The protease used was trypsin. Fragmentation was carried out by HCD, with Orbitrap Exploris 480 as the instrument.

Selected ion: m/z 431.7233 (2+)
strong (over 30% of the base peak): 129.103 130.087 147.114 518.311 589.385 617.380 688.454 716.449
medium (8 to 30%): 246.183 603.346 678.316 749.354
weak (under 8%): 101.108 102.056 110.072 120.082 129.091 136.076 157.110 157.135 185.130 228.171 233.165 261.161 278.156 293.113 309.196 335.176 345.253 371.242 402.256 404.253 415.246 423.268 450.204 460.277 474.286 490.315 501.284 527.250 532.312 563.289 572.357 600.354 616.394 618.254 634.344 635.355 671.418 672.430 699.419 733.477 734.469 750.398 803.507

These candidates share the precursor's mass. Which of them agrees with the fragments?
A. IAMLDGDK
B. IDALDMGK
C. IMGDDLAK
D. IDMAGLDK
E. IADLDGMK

E, i.e. IADLDGMK.

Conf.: 99%
Peak labels: y1 at 147.114; y2 at 278.156; y3 at 335.176; y4 at 450.204; y5 at 563.289; y6 at 678.316; y7 at 749.354; b2 at 185.130; y1-H2O at 129.103; y1-NH3 at 130.087; a2 at 157.135; K immonium at 101.108